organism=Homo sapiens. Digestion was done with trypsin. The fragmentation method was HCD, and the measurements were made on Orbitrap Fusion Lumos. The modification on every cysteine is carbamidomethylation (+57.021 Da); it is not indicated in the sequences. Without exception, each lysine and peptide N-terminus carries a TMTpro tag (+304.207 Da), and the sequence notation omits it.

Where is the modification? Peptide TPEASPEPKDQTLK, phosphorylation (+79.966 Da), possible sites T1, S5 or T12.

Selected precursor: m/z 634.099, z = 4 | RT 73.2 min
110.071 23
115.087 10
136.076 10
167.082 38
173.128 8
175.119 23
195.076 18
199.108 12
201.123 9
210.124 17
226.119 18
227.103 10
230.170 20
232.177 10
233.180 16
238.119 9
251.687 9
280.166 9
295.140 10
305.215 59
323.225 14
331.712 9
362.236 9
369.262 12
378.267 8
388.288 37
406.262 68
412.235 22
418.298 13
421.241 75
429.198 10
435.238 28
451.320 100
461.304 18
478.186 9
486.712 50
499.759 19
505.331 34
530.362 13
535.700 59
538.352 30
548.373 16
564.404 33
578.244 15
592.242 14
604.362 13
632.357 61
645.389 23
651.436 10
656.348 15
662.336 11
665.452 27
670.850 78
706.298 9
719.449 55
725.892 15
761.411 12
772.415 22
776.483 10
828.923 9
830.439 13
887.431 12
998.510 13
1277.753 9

There is a fit between b_1 at 406.262 and b_3 at 632.357 and S5, and none between b_1 at 406.262 and b_3 at 632.357 and T1. Placement on S5 fits y_3 at 665.452 and y_7 2+ at 719.449; placement on T12 does not. S5 is the site: TPEAS(+79.97)PEPKDQTLK.

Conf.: confident
Explained peaks: y_1 451.320, b_1 406.262, b_3 632.357, whole tag 305.215, y_7 2+ 719.449, y_2 564.404, y_3 665.452, internal PKD 645.389, b_5-H3PO4 772.415, a_3 604.362, b_7-H3PO4 998.510, y_4-NH3 776.483, a_1 378.267